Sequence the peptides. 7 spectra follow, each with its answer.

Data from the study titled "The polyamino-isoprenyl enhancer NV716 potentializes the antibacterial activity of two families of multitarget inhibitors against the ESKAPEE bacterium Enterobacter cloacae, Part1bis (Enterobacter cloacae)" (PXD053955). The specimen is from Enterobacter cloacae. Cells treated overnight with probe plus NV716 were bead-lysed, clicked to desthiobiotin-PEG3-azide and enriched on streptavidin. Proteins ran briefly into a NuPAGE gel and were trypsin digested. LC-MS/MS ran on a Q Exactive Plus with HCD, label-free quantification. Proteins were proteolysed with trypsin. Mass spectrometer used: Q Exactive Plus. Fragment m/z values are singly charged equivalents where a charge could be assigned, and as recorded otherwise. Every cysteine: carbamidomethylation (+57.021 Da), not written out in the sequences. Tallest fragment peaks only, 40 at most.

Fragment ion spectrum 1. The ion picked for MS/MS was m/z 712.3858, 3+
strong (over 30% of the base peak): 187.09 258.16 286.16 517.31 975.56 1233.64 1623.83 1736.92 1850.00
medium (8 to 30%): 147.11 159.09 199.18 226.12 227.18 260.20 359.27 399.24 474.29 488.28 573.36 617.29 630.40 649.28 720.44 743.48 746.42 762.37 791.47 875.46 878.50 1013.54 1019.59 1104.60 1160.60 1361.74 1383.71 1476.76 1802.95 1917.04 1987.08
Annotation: 147.11 y1, 260.20 y2, 359.27 y3, 474.29 y4, 573.36 y5, 720.44 y6, 791.47 y7, 878.50 y8, 975.56 y9, 488.28 y9++, 1104.60 y10, 1233.64 y11, 1361.74 y12, 1476.76 y13, 1623.83 y14, 1736.92 y15, 1850.00 y16, 286.16 b2, 399.24 b3, 1160.60 b9, 1013.54 b8-H2O, 258.16 a2, 199.18 int LL-CO, 227.18 int LL, 159.09 imm. W
Sequence: VWLLFDKEEPSAFVDVLK (secure)
PTMs: none
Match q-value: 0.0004
Precursor neutral mass: 2134.136 Da

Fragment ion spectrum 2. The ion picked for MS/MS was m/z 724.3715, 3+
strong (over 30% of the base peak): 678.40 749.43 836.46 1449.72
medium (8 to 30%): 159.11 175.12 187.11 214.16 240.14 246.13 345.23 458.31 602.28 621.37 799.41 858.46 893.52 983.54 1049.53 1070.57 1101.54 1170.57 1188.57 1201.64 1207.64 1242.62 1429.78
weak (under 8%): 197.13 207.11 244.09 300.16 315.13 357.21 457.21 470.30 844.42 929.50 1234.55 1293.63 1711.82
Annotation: 175.12 y1, 345.23 y3, 458.31 y4, 621.37 y5, 678.40 y6, 749.43 y7, 836.46 y8, 983.54 y9, 1070.57 y10, 1242.62 y12, 357.21 b3, 470.30 b4, 858.46 b8, 929.50 b9, 1101.54 b11, 1188.57 b12, 240.14 b2-H2O, 1170.57 b12-H2O, 244.09 int AGD, 315.13 int AAGD
Sequence: EKVIDTTAAGDSFSAGYLAVR (secure)
PTMs: none
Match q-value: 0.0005
Precursor neutral mass: 2170.093 Da

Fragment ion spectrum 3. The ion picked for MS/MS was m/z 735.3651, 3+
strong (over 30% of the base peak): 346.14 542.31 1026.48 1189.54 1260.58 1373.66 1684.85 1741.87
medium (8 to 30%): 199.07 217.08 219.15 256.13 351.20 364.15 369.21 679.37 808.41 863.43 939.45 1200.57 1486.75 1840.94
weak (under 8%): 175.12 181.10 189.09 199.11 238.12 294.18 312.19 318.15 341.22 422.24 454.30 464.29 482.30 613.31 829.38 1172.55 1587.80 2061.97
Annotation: 175.12 y1, 542.31 y6, 679.37 y7, 808.41 y8, 939.45 y9, 1026.48 y10, 1189.54 y11, 1260.58 y12, 1373.66 y13, 1486.75 y14, 1587.80 y15, 1684.85 y16, 1741.87 y17, 1840.94 y18, 217.08 b2, 364.15 b3, 199.07 b2-H2O, 346.14 b3-H2O, 189.09 a2, 181.10 int PT-H2O, 199.11 int PT, 238.12 int GPT-H2O, 256.13 int GPT, 294.18 int PTL-H2O, 312.19 int PTL, 369.21 int GPTL
Sequence: DTFVGPTLIAYSMEHPGAAAR (secure)
PTMs: none
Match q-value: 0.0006
Precursor neutral mass: 2203.073 Da

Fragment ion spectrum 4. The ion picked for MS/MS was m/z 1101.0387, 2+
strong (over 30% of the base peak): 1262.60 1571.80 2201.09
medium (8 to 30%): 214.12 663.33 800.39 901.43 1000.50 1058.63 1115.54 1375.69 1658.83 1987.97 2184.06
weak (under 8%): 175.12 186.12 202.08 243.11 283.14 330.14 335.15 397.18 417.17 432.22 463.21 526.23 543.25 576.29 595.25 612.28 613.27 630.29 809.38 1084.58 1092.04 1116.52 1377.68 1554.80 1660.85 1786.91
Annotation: 175.12 y1, 335.15 y2, 463.21 y3, 576.29 y4, 663.33 y5, 800.39 y6, 901.43 y7, 1000.50 y8, 1115.54 y9, 1262.60 y10, 1375.69 y11, 1571.80 y13, 1658.83 y14, 1786.91 y15, 1987.97 y17, 214.12 b2, 543.25 b5, 630.29 b6, 283.14 b3-H2O, 397.18 b4-H2O, 526.23 b5-NH3, 612.28 b6-H2O, 809.38 b8-NH3, 186.12 a2, 1092.04 p-H2O++, 2201.09 p, 202.08 int SN, 243.11 int NQ, 330.14 int SNQ, 417.17 int SNQS
Sequence: NVSNQSPVIFDVTHSLQCR (secure)
PTMs: only the fixed ones
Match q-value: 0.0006
Precursor neutral mass: 2200.063 Da

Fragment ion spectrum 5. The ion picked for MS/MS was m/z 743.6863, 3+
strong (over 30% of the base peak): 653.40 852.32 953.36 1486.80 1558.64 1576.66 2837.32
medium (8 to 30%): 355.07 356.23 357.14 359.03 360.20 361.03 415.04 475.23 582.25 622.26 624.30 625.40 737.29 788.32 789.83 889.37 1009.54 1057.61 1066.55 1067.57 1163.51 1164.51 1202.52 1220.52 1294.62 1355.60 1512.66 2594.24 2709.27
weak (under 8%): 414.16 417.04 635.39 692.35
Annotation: 360.20 y3, 475.23 y4, 622.26 y5, 737.29 y6, 852.32 y7, 953.36 y8, 1163.51 y10, 1220.52 y11, 1576.66 y15, 356.23 b4, 653.40 b7, 1009.54 b11, 1066.55 b12, 788.32 y7-CH4SO, 889.37 y8-CH4SO, 1202.52 y11-H2O, 1512.66 y15-CH4SO, 1558.64 y15-H2O, 635.39 b7-H2O, 625.40 a7, 357.14 int PGSD, 414.16 int PGSDG, 1164.51 y10 isotope
Sequence: KAGVPTVPGSDGPLTDDM[Oxidation]DANR (probable)
PTMs: oxidation on M18
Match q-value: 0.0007
Precursor neutral mass: 2228.037 Da

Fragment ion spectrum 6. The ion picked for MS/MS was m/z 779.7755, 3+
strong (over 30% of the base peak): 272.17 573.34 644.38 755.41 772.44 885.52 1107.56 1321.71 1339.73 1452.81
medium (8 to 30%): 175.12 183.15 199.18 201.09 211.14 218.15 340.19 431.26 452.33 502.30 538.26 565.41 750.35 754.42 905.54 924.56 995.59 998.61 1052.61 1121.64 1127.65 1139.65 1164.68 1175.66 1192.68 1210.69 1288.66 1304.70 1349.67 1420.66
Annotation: 218.15 y2, 431.26 y4, 502.30 y5, 573.34 y6, 644.38 y7, 772.44 y8, 885.52 y9, 998.61 y10, 1127.65 y11, 452.33 b4, 565.41 b5, 924.56 b9, 995.59 b10, 1052.61 b11, 1139.65 b12, 1210.69 b13, 1339.73 b14, 1452.81 b15, 755.41 y8-NH3, 1121.64 b12-H2O, 1192.68 b13-H2O, 1321.71 b14-H2O, 183.15 int PL-CO, 201.09 int AE, 211.14 int PL
Sequence: KPLIISGTNAGSAEIIQAAANVAK (secure)
PTMs: none
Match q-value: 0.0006
Precursor neutral mass: 2336.305 Da

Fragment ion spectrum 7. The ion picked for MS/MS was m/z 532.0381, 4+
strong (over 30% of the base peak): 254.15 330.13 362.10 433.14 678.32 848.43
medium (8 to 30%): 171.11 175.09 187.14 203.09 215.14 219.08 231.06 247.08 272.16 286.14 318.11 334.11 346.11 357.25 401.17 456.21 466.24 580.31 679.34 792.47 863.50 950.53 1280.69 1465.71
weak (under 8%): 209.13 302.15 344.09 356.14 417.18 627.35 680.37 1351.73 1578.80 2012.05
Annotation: 1280.69 y11, 1351.73 y12, 2012.05 y17, 627.35 b5, 1465.71 b12, 1578.80 b13
Sequence: LLREDFAGYRDELIVSTK (probable)
PTMs: none
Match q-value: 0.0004
Precursor neutral mass: 2124.123 Da